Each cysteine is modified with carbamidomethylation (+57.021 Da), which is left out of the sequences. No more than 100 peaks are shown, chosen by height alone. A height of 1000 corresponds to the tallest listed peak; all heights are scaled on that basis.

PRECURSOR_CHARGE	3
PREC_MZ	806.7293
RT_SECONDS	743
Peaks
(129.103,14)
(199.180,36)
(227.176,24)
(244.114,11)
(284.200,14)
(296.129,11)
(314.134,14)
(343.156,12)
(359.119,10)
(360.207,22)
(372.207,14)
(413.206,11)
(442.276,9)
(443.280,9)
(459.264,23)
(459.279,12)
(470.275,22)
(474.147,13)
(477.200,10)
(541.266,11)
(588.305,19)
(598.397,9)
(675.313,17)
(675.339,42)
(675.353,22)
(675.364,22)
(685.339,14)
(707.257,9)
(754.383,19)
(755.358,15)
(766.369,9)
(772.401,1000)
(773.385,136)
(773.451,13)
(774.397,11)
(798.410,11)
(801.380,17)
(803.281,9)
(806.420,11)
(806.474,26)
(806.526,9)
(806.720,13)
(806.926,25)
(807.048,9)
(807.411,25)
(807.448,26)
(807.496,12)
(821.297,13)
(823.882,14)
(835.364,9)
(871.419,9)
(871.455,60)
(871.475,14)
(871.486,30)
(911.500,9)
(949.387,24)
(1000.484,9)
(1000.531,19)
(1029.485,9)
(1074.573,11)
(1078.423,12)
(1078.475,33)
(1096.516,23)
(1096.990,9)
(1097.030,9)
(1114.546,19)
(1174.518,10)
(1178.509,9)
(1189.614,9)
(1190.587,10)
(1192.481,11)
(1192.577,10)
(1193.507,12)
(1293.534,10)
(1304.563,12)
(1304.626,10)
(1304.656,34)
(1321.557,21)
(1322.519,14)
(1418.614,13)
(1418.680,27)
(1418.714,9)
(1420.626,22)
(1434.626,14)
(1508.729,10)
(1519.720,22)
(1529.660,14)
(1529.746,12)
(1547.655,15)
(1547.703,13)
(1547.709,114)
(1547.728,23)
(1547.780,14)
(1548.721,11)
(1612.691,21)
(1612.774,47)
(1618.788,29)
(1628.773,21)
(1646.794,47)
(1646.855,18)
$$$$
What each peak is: 360.207 y(3), 459.264 y(4), 588.305 y(5), 675.339 y(6), 772.401 y(7), 871.455 y(8), 1114.546 y(10), 1096.516 y(19)++, 227.176 b(2), 284.200 b(3), 470.275 b(4), 911.500 b(8), 1074.573 b(9), 1189.614 b(10), 1304.626 b(11), 1418.680 b(12), 1547.703 b(13), 1646.794 b(14), 823.882 b(14)++, 754.383 y(7)-H2O, 755.358 y(7)-NH3, 1529.660 b(13)-H2O, 1628.773 b(14)-H2O, 199.180 a(2), 1519.720 a(13), 1618.788 a(14), 806.720 prec+++, 314.134 internal PES, 359.119 internal DNE, 372.207 internal GWK, 413.206 internal EVPS, 474.147 internal DDNE, 477.200 internal PESY, 541.266 internal PSEVQ, 707.257 internal PESYDD, 807.048 prec+++ 13C
Top hit: LIGWKPESYDDNEVPSEVQGR
Posterior probability: 0.99
Error: +6.7 ppm
Matched intensity: 58%
Bond coverage: 14 of 20
Precursor neutral mass: 2417.166 Da
Residues whose order the peaks leave open: K5-S8, Q19-R21

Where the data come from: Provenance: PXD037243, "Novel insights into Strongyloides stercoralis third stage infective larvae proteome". The sample was sourced from Strongyloides stercoralis. Experimental condition: material: infective third-stage larvae (iL3); time: 3 days agar plate culture; extract: RapiGest SF in TEAB lysate, tryptic digest. Enzyme used for proteolysis: trypsin. Analysis was carried out on TripleTOF 5600.